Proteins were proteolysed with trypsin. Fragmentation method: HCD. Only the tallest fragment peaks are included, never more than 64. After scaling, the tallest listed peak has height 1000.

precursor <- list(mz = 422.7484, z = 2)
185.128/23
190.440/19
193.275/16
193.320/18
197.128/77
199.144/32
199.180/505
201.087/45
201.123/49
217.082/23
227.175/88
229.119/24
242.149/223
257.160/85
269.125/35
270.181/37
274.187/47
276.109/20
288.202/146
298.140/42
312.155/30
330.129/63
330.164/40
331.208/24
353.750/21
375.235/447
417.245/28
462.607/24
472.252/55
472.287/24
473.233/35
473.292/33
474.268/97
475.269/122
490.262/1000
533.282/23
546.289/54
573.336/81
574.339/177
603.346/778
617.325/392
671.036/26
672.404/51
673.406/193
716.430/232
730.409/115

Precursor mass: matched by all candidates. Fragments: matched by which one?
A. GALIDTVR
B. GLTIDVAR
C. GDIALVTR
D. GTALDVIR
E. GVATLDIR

Best fit: A
The b and y ions that match come to 6 for A, 1 for B, 1 for C, 1 for D and 1 for E.

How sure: 0.99
Ions assigned: 185.128: AL internal, 199.180: LI-CO internal, 201.123: TV internal, 217.082: DT internal, 227.175: LI internal, 229.119: ID internal, 242.149: b3, 257.160: y2-NH3, 274.187: y2, 312.155: IDT-H2O internal, 330.164: IDT internal, 375.235: y3, 472.252: y4-H2O, 473.233: y4-NH3, 490.262: y4, 603.346: y5, 716.430: y6
Further peaks fit a co-eluting peptide: GIVVAVER (2+, m/z 421.76): 270.181: b3, 474.268: y4, 573.336: y5, 672.404: y6